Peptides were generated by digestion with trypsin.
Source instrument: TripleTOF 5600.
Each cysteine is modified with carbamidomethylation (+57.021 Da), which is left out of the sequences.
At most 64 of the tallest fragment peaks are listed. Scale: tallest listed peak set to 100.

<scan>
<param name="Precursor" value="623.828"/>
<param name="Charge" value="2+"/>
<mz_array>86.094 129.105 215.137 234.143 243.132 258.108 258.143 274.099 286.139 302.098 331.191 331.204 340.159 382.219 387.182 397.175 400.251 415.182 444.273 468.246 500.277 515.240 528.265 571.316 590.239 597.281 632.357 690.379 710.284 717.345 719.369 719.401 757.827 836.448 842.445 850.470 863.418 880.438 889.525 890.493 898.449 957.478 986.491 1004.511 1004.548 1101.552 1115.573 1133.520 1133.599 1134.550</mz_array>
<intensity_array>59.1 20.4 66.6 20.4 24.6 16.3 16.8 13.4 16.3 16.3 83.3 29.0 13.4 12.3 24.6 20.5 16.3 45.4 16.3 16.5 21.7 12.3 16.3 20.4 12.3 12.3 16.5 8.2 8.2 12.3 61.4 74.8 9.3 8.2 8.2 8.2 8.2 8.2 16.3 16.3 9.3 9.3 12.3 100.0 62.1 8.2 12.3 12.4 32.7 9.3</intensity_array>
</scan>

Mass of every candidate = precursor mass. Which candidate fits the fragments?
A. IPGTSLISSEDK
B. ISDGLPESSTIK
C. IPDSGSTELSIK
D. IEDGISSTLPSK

D

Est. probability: 0.99
Annotated peaks: y10+ (1004.511), y3+ (331.191), y7+ (719.401), a2+ (215.137), imm L/I (86.094), b4+ (415.182), b2+ (243.132), a4+ (387.182), b4-H2O+ (397.175), y2+ (234.143), GIS internal (258.143), y6+ (632.357), DGI internal (286.139), EDG internal (302.098), y4+ (444.273), b5+ (528.265), b6-H2O+ (597.281), y10-H2O+ (986.491), y11-H2O+ (1115.573), b9-H2O+ (898.449)